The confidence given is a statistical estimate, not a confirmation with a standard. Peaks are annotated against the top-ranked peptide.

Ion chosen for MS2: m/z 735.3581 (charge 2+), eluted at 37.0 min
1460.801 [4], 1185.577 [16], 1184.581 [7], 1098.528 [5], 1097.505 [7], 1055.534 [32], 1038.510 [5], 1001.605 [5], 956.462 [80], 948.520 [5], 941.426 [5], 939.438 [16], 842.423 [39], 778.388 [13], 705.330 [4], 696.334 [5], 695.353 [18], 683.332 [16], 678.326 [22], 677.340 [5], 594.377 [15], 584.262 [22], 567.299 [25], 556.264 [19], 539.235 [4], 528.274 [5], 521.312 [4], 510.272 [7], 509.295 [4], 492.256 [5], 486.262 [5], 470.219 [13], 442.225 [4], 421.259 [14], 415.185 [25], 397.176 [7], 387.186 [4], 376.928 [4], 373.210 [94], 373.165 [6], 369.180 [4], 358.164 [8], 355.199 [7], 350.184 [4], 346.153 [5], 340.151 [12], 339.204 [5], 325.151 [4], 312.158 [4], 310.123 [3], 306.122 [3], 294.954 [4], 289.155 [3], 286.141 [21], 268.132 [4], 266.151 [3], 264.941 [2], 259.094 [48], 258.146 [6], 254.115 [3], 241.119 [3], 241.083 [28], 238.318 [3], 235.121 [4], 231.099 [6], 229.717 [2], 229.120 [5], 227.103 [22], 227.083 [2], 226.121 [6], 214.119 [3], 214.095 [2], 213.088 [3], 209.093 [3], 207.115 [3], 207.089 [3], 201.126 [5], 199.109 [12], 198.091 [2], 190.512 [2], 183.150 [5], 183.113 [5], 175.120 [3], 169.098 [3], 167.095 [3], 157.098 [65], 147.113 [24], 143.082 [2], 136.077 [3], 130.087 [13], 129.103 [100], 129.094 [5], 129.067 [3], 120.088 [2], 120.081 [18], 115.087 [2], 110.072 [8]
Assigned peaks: 110.07 is immonium H, 120.08 is immonium F, 129.10 is a2, 130.09 is y1-NH3, 147.11 is y1, 157.10 is b2, 199.11 is PE-CO internal, 201.13 is VE-CO internal, 209.09 is PE-H2O internal, 214.12 is VN internal, 227.10 is PE internal, 229.12 is VE internal, 231.10 is EE-CO internal, 235.12 is HP internal, 241.08 is EE-H2O internal, 258.15 is a3, 259.09 is EE internal, 268.13 is b3-H2O, 286.14 is b3, 340.15 is VEE-H2O internal, 355.20 is y3-H2O, 358.16 is VEE internal, 373.21 is y3, 397.18 is b4-H2O, 415.19 is b4, 470.22 is y8-NH3 2+, 492.26 is y4-H2O, 510.27 is y4, 528.27 is y9 2+, 567.30 is y5, 677.34 is y6-H2O, 678.33 is y6-NH3, 695.35 is y6, 842.42 is y7, 939.44 is y8-NH3, 956.46 is y8, 1038.51 is y9-NH3, 1055.53 is y9, 1097.51 is b10, 1184.58 is y10
Top hit: GVEEVNFQGHPEK 99%
Modified residues: none | Elemental formula: C64H96N18O22 | Theoretical neutral mass: 1468.6947 Da | Precursor mass error: +4.8 ppm | Source protein: Calpain-8 (CAPN8, A6NHC0) | Position in protein: 268-280 | Residues whose order the peaks leave open: G1-V2, P11-E12

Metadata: In terms of species, the sample is from Homo sapiens. Fragmentation: HCD.